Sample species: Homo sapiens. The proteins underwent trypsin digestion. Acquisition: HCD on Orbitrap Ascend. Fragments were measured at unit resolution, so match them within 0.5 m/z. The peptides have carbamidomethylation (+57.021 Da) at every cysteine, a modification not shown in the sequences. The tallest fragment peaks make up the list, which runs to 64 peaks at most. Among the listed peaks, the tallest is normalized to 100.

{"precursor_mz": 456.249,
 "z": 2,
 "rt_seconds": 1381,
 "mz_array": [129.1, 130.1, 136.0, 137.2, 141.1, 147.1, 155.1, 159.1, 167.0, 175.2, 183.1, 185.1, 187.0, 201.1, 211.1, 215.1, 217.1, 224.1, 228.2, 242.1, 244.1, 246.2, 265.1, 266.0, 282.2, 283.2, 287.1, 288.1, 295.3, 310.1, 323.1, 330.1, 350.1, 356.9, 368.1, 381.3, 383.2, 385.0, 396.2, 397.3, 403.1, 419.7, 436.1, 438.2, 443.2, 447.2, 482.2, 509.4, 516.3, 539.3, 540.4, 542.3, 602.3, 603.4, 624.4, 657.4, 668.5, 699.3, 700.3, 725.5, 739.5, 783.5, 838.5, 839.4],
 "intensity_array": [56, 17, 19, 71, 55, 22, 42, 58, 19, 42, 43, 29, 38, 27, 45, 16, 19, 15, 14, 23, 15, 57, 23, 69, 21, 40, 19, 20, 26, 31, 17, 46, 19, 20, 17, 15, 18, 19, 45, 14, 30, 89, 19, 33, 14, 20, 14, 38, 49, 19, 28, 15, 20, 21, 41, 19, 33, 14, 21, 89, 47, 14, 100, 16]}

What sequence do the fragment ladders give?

Precursor m/z 456.249, charge 2+, neutral mass 910.483 Da.

y ladder (C-terminus first), start = water + proton (19.018):
y? 155.1: +136.1 = a stretch that the mass alone does not identify
y? 283.2: +128.1 = K/Q
y? 396.2: +113.0 = L/I
y? 509.4: +113.2 = L/I
y? 624.4: +115.0 = D
y? 725.5: +101.1 = T
Delta (MH+ - last y): 186.0 = maybe W, or A + D, or E + G, or S + V; order not shown

Reading from the N-terminal end, the b series starts at a proton (1.007):
b? 187.0: +186.0 = maybe W, or A + D, or E + G, or S + V; order not shown
b? 288.1: +101.1 = T
b? 403.1: +115.0 = D
b? 516.3: +113.2 = L/I
Step from the final b ion to the whole peptide (MH+ - H2O): 377.2 = a stretch that the mass alone does not identify

Putting the steps together: {186.0}TDLL(K/Q){136.1}. This is not a full sequence. Mass does not tell L from I, so L stands for either.

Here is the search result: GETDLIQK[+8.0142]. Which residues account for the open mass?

The gap of 186.0 is GE, calculated 186.064.
The gap of 136.1 is K[+8.0142], calculated 136.109.
The whole peptide comes to 910.485 Da, against 910.483 measured.

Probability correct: 99%
Ion assignments:
* 137.2 = y1-H2O
* 155.1 = y1
* 159.1 = a2
* 187.0 = b2
* 265.1 = y2-H2O
* 283.2 = y2
* 288.1 = b3
* 385.0 = b4-H2O
* 396.2 = y3
* 397.3 = y3 iso1
* 403.1 = b4
* 447.2 = parent-H2O++
* 509.4 = y4
* 516.3 = b5
* 624.4 = y5
* 725.5 = y6